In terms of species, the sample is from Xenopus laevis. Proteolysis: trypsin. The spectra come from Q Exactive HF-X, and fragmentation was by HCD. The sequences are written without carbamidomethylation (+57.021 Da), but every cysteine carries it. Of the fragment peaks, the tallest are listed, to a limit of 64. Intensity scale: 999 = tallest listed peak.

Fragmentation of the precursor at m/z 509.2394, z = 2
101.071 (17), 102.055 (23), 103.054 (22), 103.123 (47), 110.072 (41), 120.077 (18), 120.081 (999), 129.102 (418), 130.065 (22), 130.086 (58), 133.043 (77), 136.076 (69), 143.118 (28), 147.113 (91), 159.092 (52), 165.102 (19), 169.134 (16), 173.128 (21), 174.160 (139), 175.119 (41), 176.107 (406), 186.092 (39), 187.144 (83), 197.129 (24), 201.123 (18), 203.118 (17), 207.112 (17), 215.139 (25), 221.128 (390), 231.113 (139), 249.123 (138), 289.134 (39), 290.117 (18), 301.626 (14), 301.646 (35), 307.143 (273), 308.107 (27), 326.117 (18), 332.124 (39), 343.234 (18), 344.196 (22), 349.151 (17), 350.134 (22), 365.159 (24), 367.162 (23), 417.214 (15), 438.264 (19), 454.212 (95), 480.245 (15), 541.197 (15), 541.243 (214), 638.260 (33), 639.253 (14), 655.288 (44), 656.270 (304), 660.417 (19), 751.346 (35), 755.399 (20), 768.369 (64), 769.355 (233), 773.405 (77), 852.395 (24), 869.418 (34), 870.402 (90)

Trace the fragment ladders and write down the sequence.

A precursor at m/z 509.2394 with charge 2+ means a neutral mass of 1016.464 Da.

y series, C-terminal end first, starting from the mass of water plus a proton (19.018):
y1 147.113: +128.095 = K
y2 307.143: +160.030 = C(+57.02)
y3 454.212: +147.069 = F
y4 541.243: +87.031 = S
y5 656.270: +115.027 = maybe D
y6 769.355: +113.085 = L/I
y7 870.402: +101.047 = T
Going from the last y ion to the whole peptide (MH+): 147.07 = F

Combined: FTL<gap 115.027>SFCK. These steps give only the mass of each gap. Mass does not tell L from I, so L stands for either.

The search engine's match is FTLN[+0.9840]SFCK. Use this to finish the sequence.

N[+0.9840] accounts for the 115.027 gap (calc. 115.027).
The whole peptide comes to 1016.464 Da, against 1016.464 measured.

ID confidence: 99%
Identified fragments: 120.081 is Imm-F, 129.102 is y1-H2O, 221.128 is a2, 656.270 is y5, 307.143 is y2, 769.355 is y6, 541.243 is y4, 231.113 is b2-H2O, 249.123 is b2, 454.212 is y3, 147.113 is y1, 870.402 is y7, 187.144 is internal TL-CO, 133.043 is Imm-C(cam), 130.086 is y1-NH3, 289.134 is y2-H2O, 332.124 is internal N[+0.9840]SF-H2O, 751.346 is y6-H2O, 638.260 is y5-H2O, 308.107 is internal FC, 215.139 is internal TL, 197.129 is internal TL-H2O, 852.395 is y7-H2O, 344.196 is b3-H2O, 350.134 is internal N[+0.9840]SF, 290.117 is y2-NH3